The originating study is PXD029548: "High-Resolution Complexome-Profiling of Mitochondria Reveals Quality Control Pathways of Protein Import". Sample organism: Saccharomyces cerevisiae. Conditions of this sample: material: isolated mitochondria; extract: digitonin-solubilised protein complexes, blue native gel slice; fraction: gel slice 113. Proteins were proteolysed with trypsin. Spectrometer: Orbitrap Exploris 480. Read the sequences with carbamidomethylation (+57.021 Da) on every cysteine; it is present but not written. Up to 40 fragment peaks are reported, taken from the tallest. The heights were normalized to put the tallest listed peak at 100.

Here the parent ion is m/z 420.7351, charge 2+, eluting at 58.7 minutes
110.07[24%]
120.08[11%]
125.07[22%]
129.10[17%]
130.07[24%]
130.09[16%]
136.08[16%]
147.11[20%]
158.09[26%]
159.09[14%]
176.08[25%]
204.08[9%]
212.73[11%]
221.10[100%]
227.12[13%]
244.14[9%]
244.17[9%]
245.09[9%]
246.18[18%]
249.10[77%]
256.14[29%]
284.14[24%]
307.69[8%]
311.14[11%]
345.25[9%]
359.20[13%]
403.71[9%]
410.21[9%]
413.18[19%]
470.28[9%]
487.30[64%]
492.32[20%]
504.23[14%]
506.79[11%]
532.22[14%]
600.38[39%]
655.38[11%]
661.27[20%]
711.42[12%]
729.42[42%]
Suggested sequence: NAYFVVK [0.99]
Modified residues: none
Calculated mass: 839.4541 Da
Explained intensity: 19%
Bond coverage: 5 of 6
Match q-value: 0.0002
From protein: Glutamyl-tRNA(Gln) amidotransferase subunit F, mitochondrial (GTF1, P53260)
Neutral mass: 839.456 Da
Stretches of unproven order: N1-A2
Marked peaks: 120.08 imm. F, 129.10 y1-H2O, 130.09 y1-NH3, 136.08 imm. Y, 147.11 y1, 158.09 a2, 246.18 y2, 345.25 y3, 492.32 y4, 655.38 y5